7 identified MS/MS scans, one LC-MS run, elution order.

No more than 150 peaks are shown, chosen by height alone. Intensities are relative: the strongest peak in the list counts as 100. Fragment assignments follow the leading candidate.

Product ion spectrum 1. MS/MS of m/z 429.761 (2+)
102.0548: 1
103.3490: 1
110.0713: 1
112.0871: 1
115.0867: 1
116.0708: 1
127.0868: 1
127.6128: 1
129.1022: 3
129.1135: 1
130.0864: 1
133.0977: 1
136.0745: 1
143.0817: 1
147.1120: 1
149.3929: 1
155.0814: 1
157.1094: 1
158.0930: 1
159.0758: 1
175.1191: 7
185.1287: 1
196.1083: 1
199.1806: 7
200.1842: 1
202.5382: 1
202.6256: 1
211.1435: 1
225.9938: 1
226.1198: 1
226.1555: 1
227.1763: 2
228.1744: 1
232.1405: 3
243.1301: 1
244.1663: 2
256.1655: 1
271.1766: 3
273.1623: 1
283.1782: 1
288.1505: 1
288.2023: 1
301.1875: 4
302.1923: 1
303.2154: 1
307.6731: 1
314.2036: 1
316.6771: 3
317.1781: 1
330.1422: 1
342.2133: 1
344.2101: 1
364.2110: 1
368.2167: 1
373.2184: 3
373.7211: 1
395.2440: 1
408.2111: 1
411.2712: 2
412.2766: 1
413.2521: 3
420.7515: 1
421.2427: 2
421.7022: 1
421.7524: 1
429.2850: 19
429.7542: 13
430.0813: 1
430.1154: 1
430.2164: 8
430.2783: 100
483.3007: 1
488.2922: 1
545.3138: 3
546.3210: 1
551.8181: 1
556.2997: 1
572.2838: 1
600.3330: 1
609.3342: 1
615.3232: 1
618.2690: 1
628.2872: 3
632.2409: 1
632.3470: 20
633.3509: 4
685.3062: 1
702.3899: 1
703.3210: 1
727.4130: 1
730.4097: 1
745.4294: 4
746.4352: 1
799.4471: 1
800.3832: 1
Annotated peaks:
112.0871	imm(R-NH3)
129.1135	imm(R)
157.1094	y1-H2O
158.0930	y1-NH3
175.1191	y1
199.1806	a2
200.1842	a2 iso1
227.1763	b2
273.1623	y5++
303.2154	y2
307.6731	y6-H2O++
314.2036	b3
316.6771	y6++
317.1781	y6++ iso1
330.1422	int. SGGQ
364.2110	y7-H2O++
373.2184	y7++
373.7211	y7++ iso1
420.7515	p-H2O++
421.2427	p-NH3++
488.2922	y4
545.3138	y5
546.3210	y5 iso1
556.2997	b6
615.3232	y6-NH3
632.3470	y6
633.3509	y6 iso1
727.4130	y7-H2O
745.4294	y7
746.4352	y7 iso1
Ranking:
#1 ILSGGQKR (0.99)

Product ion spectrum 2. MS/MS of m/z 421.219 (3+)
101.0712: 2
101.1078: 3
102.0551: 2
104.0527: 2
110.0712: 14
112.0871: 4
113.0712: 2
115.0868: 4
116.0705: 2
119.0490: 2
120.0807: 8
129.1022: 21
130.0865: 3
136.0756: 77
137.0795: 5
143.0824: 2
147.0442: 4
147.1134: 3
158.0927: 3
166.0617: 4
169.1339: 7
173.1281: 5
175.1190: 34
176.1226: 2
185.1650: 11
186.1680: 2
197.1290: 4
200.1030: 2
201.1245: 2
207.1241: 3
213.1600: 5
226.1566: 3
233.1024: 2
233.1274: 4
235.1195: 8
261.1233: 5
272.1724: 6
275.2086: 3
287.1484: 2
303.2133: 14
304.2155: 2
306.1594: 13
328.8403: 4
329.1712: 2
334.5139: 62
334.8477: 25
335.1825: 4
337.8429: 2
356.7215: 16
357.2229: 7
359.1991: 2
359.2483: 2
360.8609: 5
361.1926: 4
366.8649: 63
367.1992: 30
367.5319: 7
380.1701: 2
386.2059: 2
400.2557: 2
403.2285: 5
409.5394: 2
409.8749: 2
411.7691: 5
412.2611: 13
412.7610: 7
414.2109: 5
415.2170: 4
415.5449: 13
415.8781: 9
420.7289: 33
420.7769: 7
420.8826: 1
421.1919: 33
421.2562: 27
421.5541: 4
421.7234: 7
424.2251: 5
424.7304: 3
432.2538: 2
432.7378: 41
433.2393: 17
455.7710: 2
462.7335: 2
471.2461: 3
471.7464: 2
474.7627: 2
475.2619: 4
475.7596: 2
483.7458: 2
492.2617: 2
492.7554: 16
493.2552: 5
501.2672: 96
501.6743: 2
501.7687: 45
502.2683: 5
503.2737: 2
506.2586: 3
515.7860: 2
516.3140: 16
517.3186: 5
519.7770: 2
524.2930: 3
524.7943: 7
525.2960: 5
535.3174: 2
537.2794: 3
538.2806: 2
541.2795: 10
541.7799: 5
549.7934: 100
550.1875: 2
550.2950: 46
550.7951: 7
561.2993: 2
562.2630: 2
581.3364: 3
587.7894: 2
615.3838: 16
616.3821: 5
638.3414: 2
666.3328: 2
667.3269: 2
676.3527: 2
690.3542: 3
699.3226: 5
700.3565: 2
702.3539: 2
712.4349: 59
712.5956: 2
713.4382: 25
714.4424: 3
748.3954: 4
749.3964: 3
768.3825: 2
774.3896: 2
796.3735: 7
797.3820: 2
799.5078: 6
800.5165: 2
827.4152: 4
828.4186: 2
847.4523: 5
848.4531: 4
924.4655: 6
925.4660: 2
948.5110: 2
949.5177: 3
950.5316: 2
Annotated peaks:
101.1078	imm(K)
102.0551	imm(E)
110.0712	imm(H)
112.0871	imm(R-NH3)
120.0807	imm(F)
136.0756	imm(Y)
137.0795	imm(Y) iso1
158.0927	y1-NH3
175.1190	y1
176.1226	y1 iso1
207.1241	int. PH-CO
233.1274	a2
235.1195	int. PH
261.1233	b2
303.2133	y2
304.2155	y2 iso1
334.5139	y7+++
334.8477	y7+++ iso1
335.1825	y7+++ iso2
366.8649	y8+++
367.1992	y8+++ iso1
367.5319	y8+++ iso2
380.1701	b3-H2O
415.5449	p-NH3+++
415.8781	p-NH3+++ iso1
424.2251	y6-NH3++
424.7304	y6-NH3++ iso1
432.2538	y3
432.7378	y6++
433.2393	y6++ iso1
492.2617	y7-H2O++
492.7554	y7-NH3++
493.2552	y7-NH3++ iso1
501.2672	y7++
501.7687	y7++ iso1
502.2683	y7++ iso2
541.2795	y8-NH3++
541.7799	y8-NH3++ iso1
549.7934	y8++
550.2950	y8++ iso1
550.7951	y8++ iso2
561.2993	y4
562.2630	int. FREE
667.3269	int. PHFRE
796.3735	int. PHFREE
797.3820	int. PHFREE iso1
Ranking:
#1 YPHFREEKR (0.99)
Probable co-eluting peptide: KPVLVER (2+, m/z 420.77): b2 226.1566, y3 403.2285, y4 516.3140, y5 615.3838, y6 712.4349

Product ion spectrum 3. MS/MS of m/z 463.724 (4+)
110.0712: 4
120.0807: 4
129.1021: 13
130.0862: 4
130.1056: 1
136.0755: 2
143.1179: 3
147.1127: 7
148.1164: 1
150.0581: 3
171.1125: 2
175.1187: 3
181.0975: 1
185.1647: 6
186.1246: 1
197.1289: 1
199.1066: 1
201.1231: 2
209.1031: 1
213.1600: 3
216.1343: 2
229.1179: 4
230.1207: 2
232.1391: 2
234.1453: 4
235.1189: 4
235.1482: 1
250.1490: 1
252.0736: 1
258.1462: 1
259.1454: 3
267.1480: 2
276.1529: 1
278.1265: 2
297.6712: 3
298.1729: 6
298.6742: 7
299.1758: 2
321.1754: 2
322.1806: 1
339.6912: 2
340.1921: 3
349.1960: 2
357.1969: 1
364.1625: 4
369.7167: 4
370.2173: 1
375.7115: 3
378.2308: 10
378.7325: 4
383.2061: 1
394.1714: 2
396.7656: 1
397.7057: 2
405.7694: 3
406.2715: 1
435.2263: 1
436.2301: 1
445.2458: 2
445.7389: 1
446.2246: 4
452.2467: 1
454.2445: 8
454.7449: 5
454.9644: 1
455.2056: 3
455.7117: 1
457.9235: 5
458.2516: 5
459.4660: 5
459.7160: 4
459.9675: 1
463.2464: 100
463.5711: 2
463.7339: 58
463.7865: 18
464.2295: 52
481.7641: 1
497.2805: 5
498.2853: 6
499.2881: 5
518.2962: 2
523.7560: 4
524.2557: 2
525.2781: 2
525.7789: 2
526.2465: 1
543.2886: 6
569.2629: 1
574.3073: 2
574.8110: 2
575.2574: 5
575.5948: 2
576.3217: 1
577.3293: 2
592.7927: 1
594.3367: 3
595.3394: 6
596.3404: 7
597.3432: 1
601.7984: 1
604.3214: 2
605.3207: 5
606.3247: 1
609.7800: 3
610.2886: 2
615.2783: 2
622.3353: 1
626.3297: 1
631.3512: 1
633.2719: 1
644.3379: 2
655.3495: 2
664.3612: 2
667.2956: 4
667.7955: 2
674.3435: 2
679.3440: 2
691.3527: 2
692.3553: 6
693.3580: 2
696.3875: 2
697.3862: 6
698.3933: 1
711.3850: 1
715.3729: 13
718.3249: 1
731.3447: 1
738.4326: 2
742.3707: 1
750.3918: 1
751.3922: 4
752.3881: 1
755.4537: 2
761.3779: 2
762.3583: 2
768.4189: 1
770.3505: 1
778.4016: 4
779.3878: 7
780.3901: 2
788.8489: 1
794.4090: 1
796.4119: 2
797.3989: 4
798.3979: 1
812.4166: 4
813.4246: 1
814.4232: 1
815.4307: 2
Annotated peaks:
120.0807	imm(F)
175.1187	y1
259.1454	b2-NH3
278.1265	y2
459.4660	p-NH3++++
459.7160	p-NH3++++ iso1
459.9675	p-NH3++++ iso2
523.7560	y9++
524.2557	y9++ iso1
526.2465	y14+++
575.2574	y15+++
575.5948	y15+++ iso1
601.7984	b11-NH3++
609.7800	y11++
633.2719	y5
667.2956	y12++
667.7955	y12++ iso1
691.3527	b6
731.3447	y13++
788.8489	y14++
Ranking:
#1 KFDKDGDGRLSPEECR (0.90)

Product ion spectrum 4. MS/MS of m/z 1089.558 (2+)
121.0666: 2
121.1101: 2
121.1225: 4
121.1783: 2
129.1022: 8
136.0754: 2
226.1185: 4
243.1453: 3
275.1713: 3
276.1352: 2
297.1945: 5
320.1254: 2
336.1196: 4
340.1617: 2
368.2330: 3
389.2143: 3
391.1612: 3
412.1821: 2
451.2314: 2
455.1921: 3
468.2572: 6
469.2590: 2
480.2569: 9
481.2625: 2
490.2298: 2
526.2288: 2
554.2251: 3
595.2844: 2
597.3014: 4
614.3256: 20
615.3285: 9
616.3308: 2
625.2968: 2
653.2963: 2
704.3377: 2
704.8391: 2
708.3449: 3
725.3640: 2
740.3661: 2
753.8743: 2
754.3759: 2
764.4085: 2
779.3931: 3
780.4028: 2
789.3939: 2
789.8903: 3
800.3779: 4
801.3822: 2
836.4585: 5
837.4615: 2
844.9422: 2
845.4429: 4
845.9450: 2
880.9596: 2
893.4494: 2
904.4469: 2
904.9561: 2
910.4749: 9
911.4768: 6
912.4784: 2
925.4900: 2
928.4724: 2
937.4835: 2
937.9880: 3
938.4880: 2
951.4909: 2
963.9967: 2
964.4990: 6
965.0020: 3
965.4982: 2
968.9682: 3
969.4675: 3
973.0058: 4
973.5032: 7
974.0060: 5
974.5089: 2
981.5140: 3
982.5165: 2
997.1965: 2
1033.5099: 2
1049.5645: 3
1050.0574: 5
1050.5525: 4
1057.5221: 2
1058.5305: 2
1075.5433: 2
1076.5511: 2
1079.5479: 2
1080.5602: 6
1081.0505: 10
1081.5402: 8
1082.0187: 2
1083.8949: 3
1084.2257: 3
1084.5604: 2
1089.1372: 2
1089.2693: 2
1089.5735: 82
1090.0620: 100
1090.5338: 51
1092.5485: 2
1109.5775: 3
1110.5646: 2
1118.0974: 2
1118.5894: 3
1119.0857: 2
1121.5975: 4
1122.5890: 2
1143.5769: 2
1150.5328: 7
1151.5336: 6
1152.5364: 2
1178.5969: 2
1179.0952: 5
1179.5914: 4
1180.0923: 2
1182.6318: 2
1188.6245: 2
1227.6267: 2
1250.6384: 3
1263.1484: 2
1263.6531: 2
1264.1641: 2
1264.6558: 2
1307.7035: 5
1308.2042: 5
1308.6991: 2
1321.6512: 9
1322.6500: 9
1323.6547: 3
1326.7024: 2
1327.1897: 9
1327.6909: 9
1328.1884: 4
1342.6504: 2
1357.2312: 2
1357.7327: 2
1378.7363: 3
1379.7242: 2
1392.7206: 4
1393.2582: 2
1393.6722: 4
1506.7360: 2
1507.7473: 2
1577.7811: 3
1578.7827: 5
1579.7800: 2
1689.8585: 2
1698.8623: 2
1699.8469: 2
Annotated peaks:
480.2569	y4
481.2625	y4 iso1
595.2844	y5
800.3779	b7
801.3822	b7 iso1
836.4585	y7
837.4615	y7 iso1
904.4469	y16++
904.9561	y16++ iso1
928.4724	b8
951.4909	y8
968.9682	y17++
969.4675	y17++ iso1
1057.5221	b9
1058.5305	b9 iso1
1080.5602	p-H2O++
1081.0505	p-NH3++
1121.5975	y10
1227.6267	b11
1250.6384	y11
1342.6504	b12
1378.7363	y12
1698.8623	b15
Ranking:
#1 IKEENADKEGIDKLDTGFR (0.99)
Probable co-eluting peptide: YDGFAVSYKHPAAVAPAKAPDQAPAQPQNKQ (3+, m/z 1089.22): y2 275.1713, b3 336.1196, y3 389.2143, b5 554.2251, y5 614.3256, b6 653.2963, y8 910.4749, y9 981.5140, y10 1109.5775, y12 1321.6512, b14 1506.7360, b15 1577.7811

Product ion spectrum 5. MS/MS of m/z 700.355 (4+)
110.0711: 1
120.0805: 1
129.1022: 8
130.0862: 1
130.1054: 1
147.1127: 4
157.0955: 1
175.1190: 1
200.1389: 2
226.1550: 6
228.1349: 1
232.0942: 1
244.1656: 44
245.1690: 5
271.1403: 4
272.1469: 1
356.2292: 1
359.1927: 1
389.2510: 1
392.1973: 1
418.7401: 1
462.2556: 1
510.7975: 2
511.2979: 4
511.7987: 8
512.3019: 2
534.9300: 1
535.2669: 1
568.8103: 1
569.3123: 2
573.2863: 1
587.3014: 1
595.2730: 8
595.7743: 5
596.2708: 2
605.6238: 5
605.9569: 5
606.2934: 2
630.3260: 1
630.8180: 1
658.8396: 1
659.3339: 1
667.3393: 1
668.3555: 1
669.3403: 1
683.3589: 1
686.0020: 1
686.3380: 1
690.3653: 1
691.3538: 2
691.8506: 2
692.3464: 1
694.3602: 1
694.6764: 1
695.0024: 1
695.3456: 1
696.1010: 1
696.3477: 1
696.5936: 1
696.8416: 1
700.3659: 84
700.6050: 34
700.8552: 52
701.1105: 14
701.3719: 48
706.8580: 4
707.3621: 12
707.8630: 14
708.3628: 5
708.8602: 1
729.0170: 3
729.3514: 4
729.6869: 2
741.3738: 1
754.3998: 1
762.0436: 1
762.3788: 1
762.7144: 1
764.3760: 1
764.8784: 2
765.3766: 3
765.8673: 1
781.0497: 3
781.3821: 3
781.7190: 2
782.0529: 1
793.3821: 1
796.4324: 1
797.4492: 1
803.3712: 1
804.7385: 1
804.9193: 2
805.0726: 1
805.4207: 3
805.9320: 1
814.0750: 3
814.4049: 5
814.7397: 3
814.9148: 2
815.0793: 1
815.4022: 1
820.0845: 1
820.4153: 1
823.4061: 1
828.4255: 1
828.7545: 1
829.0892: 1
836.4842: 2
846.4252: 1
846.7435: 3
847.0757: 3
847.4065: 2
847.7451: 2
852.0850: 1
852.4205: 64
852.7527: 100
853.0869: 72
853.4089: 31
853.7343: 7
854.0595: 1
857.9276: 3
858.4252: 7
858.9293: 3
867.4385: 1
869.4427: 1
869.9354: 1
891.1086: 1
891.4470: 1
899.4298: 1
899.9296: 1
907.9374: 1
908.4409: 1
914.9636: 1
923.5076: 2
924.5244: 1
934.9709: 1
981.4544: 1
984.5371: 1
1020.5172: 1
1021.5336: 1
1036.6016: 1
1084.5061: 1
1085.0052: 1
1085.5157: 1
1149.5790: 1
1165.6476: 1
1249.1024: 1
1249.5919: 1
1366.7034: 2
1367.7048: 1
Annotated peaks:
129.1022	y1-H2O
130.0862	y1-NH3
130.1054	y1-H2O iso1
147.1127	y1
157.0955	int. VG
226.1550	y2-H2O
244.1656	y2
245.1690	y2 iso1
359.1927	y3
392.1973	b6++
534.9300	b14+++
535.2669	b14+++ iso1
595.2730	b10++
595.7743	b10++ iso1
596.2708	b10++ iso2
605.6238	b16+++
605.9569	b16+++ iso1
606.2934	b16+++ iso2
668.3555	y12-NH3++
686.0020	b18+++
686.3380	b18+++ iso1
696.1010	p-NH3++++
696.3477	p-NH3++++ iso1
696.5936	p-NH3++++ iso2
696.8416	p-NH3++++ iso3
729.0170	b19+++
729.3514	b19+++ iso1
729.6869	b19+++ iso2
762.0436	b20+++
762.3788	b20+++ iso1
762.7144	b20+++ iso2
765.3766	b6-H2O
781.0497	b21+++
781.3821	b21+++ iso1
781.7190	b21+++ iso2
782.0529	b21+++ iso3
793.3821	b14-NH3++
796.4324	y15-H2O++
805.4207	y15++
814.0750	b22+++
814.4049	b22+++ iso1
814.7397	b22+++ iso2
815.0793	b22+++ iso3
852.4205	b23+++
852.7527	b23+++ iso1
853.0869	b23+++ iso2
899.4298	b16-NH3++
899.9296	b16-NH3++ iso1
907.9374	b16++
908.4409	b16++ iso1
984.5371	y9
1084.5061	b19-NH3++
1085.0052	b19-NH3++ iso1
1085.5157	b19-NH3++ iso2
1149.5790	y22-H2O++
Ranking:
#1 RYYGSRGYADASVRPDIQEVGVDPK (0.90)

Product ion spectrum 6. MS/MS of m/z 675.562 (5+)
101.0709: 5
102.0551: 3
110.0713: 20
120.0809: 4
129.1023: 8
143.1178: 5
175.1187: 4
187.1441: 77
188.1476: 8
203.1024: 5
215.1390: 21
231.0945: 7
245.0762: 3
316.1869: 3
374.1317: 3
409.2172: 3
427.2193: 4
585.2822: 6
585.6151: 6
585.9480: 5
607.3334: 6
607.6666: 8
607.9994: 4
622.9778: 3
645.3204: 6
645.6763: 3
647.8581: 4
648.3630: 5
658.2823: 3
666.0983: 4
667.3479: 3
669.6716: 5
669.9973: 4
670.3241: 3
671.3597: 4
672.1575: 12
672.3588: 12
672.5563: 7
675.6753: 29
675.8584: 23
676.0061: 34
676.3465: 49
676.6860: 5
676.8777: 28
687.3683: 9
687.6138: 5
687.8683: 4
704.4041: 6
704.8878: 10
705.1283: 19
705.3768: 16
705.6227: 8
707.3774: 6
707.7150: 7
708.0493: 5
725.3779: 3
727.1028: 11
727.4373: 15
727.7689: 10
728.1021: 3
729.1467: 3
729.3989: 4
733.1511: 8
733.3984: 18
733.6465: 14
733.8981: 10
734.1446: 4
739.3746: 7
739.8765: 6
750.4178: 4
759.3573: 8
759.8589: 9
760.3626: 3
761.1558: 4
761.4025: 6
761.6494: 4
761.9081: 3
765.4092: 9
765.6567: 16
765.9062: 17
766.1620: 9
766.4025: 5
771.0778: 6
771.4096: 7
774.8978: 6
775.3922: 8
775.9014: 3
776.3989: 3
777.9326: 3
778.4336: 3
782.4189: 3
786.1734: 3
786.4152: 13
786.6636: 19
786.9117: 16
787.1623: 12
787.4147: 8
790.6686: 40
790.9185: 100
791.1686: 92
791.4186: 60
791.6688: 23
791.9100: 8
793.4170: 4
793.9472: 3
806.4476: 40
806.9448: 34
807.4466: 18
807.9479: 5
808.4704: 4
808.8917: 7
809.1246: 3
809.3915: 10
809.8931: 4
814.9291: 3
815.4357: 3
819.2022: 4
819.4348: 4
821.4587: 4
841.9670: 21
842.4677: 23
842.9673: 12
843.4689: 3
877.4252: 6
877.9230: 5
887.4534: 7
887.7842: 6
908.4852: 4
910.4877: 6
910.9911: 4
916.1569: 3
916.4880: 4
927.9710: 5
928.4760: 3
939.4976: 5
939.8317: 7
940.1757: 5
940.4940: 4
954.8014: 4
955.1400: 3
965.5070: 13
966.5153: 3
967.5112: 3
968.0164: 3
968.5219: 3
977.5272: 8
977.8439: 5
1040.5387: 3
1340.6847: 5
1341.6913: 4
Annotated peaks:
102.0551	imm(E)
110.0713	imm(H)
120.0809	imm(F)
175.1187	y1
187.1441	a2
188.1476	a2 iso1
215.1390	b2
316.1869	b3
427.2193	b4-H2O
607.3334	y17+++
607.6666	y17+++ iso1
607.9994	y17+++ iso2
647.8581	y12++
648.3630	y12++ iso1
671.3597	b13++
672.1575	p-NH3^5
672.3588	p-NH3^5 iso1
672.5563	p-NH3^5 iso2
704.4041	y13++
707.3774	y20+++
707.7150	y20+++ iso1
708.0493	y20+++ iso2
777.9326	y14++
778.4336	y14++ iso1
806.4476	y15++
806.9448	y15++ iso1
807.4466	y15++ iso2
807.9479	y15++ iso3
841.9670	y16++
842.4677	y16++ iso1
842.9673	y16++ iso2
843.4689	y16++ iso3
910.4877	y17++
910.9911	y17++ iso1
939.4976	y27+++
939.8317	y27+++ iso1
967.5112	y18++
968.0164	y18++ iso1
968.5219	y18++ iso2
1040.5387	b20++
Ranking:
#1 TLTEIAGIRPSDSVNHAGFLNAAHVGFRIGPR (0.90)

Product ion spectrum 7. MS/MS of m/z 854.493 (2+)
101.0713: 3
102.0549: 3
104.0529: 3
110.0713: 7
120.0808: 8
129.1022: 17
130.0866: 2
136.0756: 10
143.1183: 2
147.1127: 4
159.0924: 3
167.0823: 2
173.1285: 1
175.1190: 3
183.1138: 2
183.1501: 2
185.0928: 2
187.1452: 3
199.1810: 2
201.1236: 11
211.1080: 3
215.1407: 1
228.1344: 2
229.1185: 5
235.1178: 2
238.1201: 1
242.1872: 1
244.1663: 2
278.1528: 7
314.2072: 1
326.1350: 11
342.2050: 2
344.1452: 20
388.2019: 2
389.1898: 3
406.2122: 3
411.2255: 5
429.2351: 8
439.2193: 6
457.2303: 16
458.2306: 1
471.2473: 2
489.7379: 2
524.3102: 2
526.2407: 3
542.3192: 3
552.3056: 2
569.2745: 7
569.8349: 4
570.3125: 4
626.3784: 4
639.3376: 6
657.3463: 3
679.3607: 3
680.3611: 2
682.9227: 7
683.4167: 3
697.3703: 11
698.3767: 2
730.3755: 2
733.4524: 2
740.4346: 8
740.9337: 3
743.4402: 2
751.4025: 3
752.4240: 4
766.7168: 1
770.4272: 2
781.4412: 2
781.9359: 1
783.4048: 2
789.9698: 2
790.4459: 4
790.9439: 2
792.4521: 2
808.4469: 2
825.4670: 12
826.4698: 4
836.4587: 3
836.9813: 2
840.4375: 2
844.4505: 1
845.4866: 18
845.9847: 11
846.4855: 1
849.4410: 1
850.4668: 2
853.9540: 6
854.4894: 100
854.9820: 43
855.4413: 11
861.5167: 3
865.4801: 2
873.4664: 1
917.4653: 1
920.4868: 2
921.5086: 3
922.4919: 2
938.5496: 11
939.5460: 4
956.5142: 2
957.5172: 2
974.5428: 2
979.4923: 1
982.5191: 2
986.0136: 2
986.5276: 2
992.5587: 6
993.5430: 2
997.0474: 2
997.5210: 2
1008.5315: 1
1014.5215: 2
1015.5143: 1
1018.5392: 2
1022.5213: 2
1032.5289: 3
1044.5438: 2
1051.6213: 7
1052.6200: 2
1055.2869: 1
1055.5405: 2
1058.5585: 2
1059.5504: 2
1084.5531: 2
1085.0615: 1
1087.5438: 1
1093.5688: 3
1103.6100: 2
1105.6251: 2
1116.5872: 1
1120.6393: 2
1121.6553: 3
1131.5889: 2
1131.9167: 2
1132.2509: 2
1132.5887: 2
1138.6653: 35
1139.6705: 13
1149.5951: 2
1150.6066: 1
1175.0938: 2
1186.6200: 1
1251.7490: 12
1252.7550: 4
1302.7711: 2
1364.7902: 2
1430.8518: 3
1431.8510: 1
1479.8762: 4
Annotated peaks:
101.0713	imm(Q)
102.0549	a1
104.0529	imm(M)
129.1022	y1-H2O
130.0866	y1-NH3
136.0756	imm(Y)
147.1127	y1
201.1236	a2
211.1080	b2-H2O
229.1185	b2
242.1872	int. LK
278.1528	y2
314.2072	int. LIS
326.1350	b3-H2O
342.2050	int. DLI
344.1452	b3
388.2019	y3-H2O
389.1898	y3-NH3
406.2122	y3
429.2351	a4
439.2193	b4-H2O
457.2303	b4
458.2306	b4 iso1
542.3192	a5
552.3056	b5-H2O
569.2745	y4
569.8349	y9++
570.3125	b5
626.3784	y10++
639.3376	b6-H2O
657.3463	b6
682.9227	y11++
697.3703	y5
698.3767	y5 iso1
740.4346	y12++
740.9337	y12++ iso1
752.4240	b7-H2O
770.4272	b7
781.4412	b13++
781.9359	b13++ iso1
789.9698	y13++
808.4469	y6-NH3
825.4670	y6
826.4698	y6 iso1
845.4866	p-H2O++
845.9847	p-H2O++ iso1
846.4855	p-H2O++ iso2
854.4894	p++
938.5496	y7
939.5460	y7 iso1
1051.6213	y8
1052.6200	y8 iso1
1138.6653	y9
1139.6705	y9 iso1
1251.7490	y10
1252.7550	y10 iso1
1302.7711	b11
1479.8762	y12
Ranking:
#1 EVDLISLLKKYQMK (0.99)

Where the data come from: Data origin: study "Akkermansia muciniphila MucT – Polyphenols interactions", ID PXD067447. Sampled organism(s): Akkermansia muciniphila ATCC BAA-835. Experimental condition: strain: MucT (ATCC BAA-835); material: cells; medium: basal medium; treatment: vehicle control; time: 12 h. Digestion of the proteins employed trypsin. MS2 spectra: HCD, acquired on Orbitrap Exploris 480.